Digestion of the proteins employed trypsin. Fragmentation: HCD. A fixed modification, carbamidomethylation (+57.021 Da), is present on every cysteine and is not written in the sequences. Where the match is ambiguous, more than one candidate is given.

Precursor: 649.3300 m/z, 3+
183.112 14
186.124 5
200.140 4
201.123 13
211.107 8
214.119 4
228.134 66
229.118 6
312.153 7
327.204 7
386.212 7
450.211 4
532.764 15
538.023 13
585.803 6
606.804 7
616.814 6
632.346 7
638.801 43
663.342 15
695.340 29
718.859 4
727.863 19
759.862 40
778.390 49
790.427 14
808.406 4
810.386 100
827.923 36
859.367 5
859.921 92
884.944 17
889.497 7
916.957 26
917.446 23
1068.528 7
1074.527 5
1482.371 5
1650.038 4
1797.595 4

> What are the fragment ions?
ion	m/z
internal VT-H2O	183.112
internal NV-CO	186.124
a_2+	200.140
internal VT	201.123
b_2-NH3+	211.107
internal NV	214.119
b_2+	228.134
b_3+	327.204
y_3-CH4SO+	386.212
y_3+	450.211
y_8++	532.764
y_10-CH4SO++	606.804
y_10++	638.801
y_11-CH4SO++	663.342
y_11++	695.340
y_12-CH4SO++	727.863
y_12++	759.862
y_13-CH4SO++	778.390
y_13++	810.386
y_14-CH4SO++	827.923
y_14++	859.921
y_15-CH4SO++	884.944
y_15++	916.957

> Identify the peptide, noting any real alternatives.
{"INVTEIPDTLREDQM[Oxidation]R": 0.99}

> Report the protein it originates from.
N-myc-interactor (NMI, Q13287), residues 159 to 174.

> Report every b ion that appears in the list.
b2 and b3.

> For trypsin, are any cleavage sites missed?
Count: 1. Location: after R11.